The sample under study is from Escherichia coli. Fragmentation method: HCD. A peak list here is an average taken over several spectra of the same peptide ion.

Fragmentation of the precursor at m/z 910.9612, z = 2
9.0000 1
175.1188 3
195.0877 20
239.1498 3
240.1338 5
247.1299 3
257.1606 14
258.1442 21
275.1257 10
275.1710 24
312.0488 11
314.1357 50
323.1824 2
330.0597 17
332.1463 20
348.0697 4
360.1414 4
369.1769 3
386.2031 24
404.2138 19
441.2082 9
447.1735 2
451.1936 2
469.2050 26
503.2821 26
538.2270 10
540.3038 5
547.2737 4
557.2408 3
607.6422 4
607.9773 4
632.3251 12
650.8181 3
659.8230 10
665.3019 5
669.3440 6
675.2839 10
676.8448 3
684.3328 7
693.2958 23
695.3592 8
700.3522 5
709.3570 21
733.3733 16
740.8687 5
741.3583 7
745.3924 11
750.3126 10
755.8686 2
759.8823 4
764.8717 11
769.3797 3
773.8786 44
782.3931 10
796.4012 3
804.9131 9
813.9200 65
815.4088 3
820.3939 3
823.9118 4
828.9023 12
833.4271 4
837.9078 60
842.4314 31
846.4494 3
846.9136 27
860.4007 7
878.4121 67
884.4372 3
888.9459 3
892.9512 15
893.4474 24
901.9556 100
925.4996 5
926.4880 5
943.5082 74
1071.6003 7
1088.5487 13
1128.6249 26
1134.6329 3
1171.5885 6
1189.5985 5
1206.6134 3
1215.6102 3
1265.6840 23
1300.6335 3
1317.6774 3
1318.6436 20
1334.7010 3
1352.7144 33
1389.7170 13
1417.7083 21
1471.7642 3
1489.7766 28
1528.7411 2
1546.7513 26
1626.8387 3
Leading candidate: HGHHSHGKPLTEVEQK
Confidence: 99%
PTMs: none
Elemental formula: C78H121N27O24
From protein: Metal-binding protein ZinT (zinT, P76344)
Position in protein: 24-39
Taxon: Escherichia coli
Residues the ladder does not order: none
Marked peaks: 901.9556 = prec-H2O²⁺, 943.5082 = y8, 878.4121 = b8, 813.9200 = y14²⁺, 837.9078 = b15²⁺, 314.1357 = b3-H2O, 773.8786 = b14²⁺, 1352.7144 = y12, 842.4314 = y15²⁺, 1489.7766 = y13, 469.2050 = b4, 503.2821 = y4, 1128.6249 = y10, 1546.7513 = b14, 386.2031 = y3-H2O, 275.1710 = y2, 693.2958 = b6, 1265.6840 = y11, 1417.7083 = b13, 258.1442 = y2-NH3, 709.3570 = b13²⁺, 195.0877 = b2, 1318.6436 = b12, 332.1463 = b3, 404.2138 = y3, 733.3733 = y6, 257.1606 = y2-H2O, 1088.5487 = b10, 1389.7170 = a13, 828.9023 = b15-H2O²⁺, 632.3251 = y5, 745.3924 = y13²⁺, 764.8717 = b14-H2O²⁺, 538.2270 = b5-H2O, 659.8230 = b12²⁺, 675.2839 = b6-H2O, 750.3126 = b7, 275.1257 = HH internal, 441.2082 = a4, 804.9131 = y14-H2O²⁺, 1071.6003 = y9, 860.4007 = b8-H2O, 1171.5885 = b11-H2O, 669.3440 = PLTEVE internal, 925.4996 = y8-H2O, 1189.5985 = b11, 700.3522 = b13-H2O²⁺, 665.3019 = a6, 926.4880 = y8-NH3, 540.3038 = PLTEV internal, 833.4271 = y15-H2O²⁺, 650.8181 = b12-H2O²⁺, 247.1299 = HH-CO internal, 1626.8387 = y14, 1300.6335 = b12-H2O, 846.4494 = y7, 1471.7642 = y13-H2O, 1334.7010 = y12-H2O, 323.1824 = HGK internal, 1528.7411 = b14-H2O, 451.1936 = b4-H2O